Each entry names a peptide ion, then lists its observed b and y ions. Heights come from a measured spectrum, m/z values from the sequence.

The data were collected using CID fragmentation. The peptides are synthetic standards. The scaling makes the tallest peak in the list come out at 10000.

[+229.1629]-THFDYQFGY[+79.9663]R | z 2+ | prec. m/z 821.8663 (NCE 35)
```
730.37 10000 = b4;
913.36 9902 = y6;
750.30 3301 = y5;
615.35 1300 = b3;
1028.39 1300 = y7;
1175.46 1300 = y8;
622.24 1200 = y4;
1021.49 1200 = b6;
1312.51 1100 = y9;
1168.56 1000 = b7;
457.18 800 = y6(2+);
468.28 800 = b2;
475.17 700 = y3;
734.81 700 = b9(2+);
1225.58 700 = b8;
1468.61 700 = b9;
656.76 600 = y9(2+);
893.44 600 = b5;
331.22 500 = b1;
613.30 400 = b8(2+);
375.65 200 = y5(2+);
418.15 200 = y2;
511.25 200 = b6(2+);
584.78 100 = b7(2+);
588.23 100 = y8(2+)
```

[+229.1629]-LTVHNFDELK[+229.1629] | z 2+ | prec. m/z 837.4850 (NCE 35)
```
618.40 10000 = y3;
1056.57 9502 = b7;
1131.60 8501 = y7;
543.37 6299 = b3;
994.54 6299 = y6;
444.30 4099 = b2;
376.28 3799 = y1;
489.36 3501 = y2;
880.50 3501 = y5;
680.43 3201 = b4;
1331.72 3101 = y9;
733.43 2900 = y4;
794.47 2900 = b5;
1185.61 2200 = b8;
343.25 2100 = b1;
1230.67 2100 = y8;
1298.69 1700 = b9;
941.54 1500 = b6;
666.36 1000 = y9(2+);
566.30 700 = y7(2+);
471.27 500 = b6(2+);
615.84 400 = y8(2+);
593.31 300 = b8(2+);
649.85 300 = b9(2+);
497.77 200 = y6(2+);
528.79 200 = b7(2+)
```

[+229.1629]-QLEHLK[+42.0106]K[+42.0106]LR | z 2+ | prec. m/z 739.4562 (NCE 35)
```
878.56 10000 = y6;
600.36 9600 = b3;
595.86 9399 = b7(2+);
1120.68 7002 = y8;
1007.60 5601 = y7;
358.23 4800 = b1;
471.31 4099 = b2;
1303.79 3899 = b8;
652.40 3799 = b8(2+);
628.41 3601 = y4;
850.50 3000 = b5;
1020.60 3000 = b6;
510.81 2300 = b6(2+);
458.31 1300 = y3;
1190.71 1100 = b7;
560.85 900 = y8(2+);
288.20 600 = y2;
369.21 600 = b4(2+);
504.30 400 = y7(2+);
425.75 300 = b5(2+);
439.78 300 = y6(2+)
```

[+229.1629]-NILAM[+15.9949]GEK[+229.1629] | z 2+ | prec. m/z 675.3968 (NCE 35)
```
457.30 10000 = b2;
376.28 8701 = y1;
570.38 7402 = b3;
344.21 5898 = b1;
641.42 5898 = b4;
893.50 5801 = y6;
780.41 5400 = y5;
562.34 4500 = y3;
974.52 3799 = b7;
709.38 2700 = y4;
788.45 2400 = b5;
1006.58 2200 = y7;
505.32 900 = y2;
390.71 200 = y5(2+);
447.25 200 = y6(2+);
503.79 200 = y7(2+);
845.48 200 = b6
```

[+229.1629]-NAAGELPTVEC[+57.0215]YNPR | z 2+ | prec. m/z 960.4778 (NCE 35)
```
1135.52 10000 = y9;
672.35 7500 = b5;
785.44 6201 = b6;
1248.60 3999 = y10;
1434.67 3101 = y12;
709.31 2400 = y5;
1505.71 2200 = y13;
486.29 1899 = b3;
415.25 1801 = b2;
1211.65 1600 = b10;
838.35 1400 = y6;
1576.74 1400 = y14;
344.21 1300 = b1;
543.31 1200 = b4;
1648.78 1100 = b13;
937.42 800 = y7;
1082.60 700 = b9;
1377.65 700 = y11;
983.54 600 = b8;
1038.47 500 = y8;
882.49 400 = b7;
1534.74 400 = b12;
549.28 300 = y4;
1745.84 300 = b14;
386.21 200 = y3;
1371.68 200 = b11;
788.87 100 = y14(2+)
```

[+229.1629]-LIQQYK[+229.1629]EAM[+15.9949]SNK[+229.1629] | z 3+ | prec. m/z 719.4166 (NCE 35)
```
681.41 10000 = b7(2+);
907.50 4000 = y11(2+);
616.89 2000 = b6(2+);
850.96 2000 = y10(2+);
875.52 2000 = b5
```

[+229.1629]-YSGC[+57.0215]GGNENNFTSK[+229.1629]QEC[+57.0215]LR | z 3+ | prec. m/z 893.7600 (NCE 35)
```
1144.02 10000 = y18(2+);
813.42 8301 = y11(2+);
1116.52 6201 = b16(2+);
1253.08 5498 = b18(2+);
1054.45 3701 = b8;
1100.51 3301 = y17(2+);
1052.00 3000 = b15(2+);
393.23 2900 = b1;
811.36 2900 = b6;
448.23 2700 = y3;
697.32 2600 = b4;
699.37 2600 = y9(2+);
987.97 2300 = b14(2+);
756.40 2100 = y10(2+);
480.27 2000 = b2;
705.33 2000 = y5;
877.94 1899 = y12(2+);
925.40 1700 = b7;
1168.49 1600 = b9;
1250.67 1600 = y8;
575.32 1500 = y7(2+);
625.84 1500 = y8(2+);
754.34 1500 = b5;
1149.62 1400 = y7;
1282.53 1300 = b10;
531.80 1200 = y6(2+);
537.29 1000 = b3;
577.28 1000 = y4;
963.47 1000 = y14(2+);
934.96 900 = y13(2+);
1196.54 800 = b17(2+);
1062.59 700 = y6;
1397.74 700 = y9;
1072.00 600 = y16(2+);
1429.60 600 = b11;
991.98 400 = y15(2+);
288.20 300 = y2;
1511.78 300 = y10;
1530.65 200 = b12;
1625.83 200 = y11;
289.14 100 = y4(2+);
1617.68 100 = b13
```

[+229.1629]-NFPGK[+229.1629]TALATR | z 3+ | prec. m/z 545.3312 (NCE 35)
```
572.36 10000 = y9(2+);
730.44 8901 = b10(2+);
679.91 6099 = b9(2+);
644.39 5898 = b8(2+);
531.32 5801 = y5;
588.33 4600 = b3;
645.36 3899 = b4;
491.28 3799 = b2;
645.89 3401 = y10(2+);
344.21 2400 = b1;
501.81 2000 = b5(2+);
175.12 1600 = y1;
230.65 1500 = y4(2+);
552.33 1400 = b6(2+);
632.37 800 = y6;
460.29 600 = y4;
347.20 500 = y3;
316.69 400 = y6(2+);
276.17 300 = y2;
495.32 300 = y7(2+);
989.63 300 = y7;
1143.70 200 = y9;
1046.65 100 = y8
```

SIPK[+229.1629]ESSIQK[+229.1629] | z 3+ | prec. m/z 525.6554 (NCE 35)
```
504.33 10000 = y2;
687.92 8234 = y8(2+);
376.28 4706 = y1;
617.42 2353 = y3;
704.45 2353 = y4;
436.26 1764 = b6(2+);
309.21 1176 = y3(2+);
460.77 1176 = y6(2+);
479.77 1176 = b7(2+);
600.35 1176 = b9(2+);
201.12 588 = b2;
252.67 588 = y2(2+);
536.32 588 = b8(2+);
791.48 588 = y5
```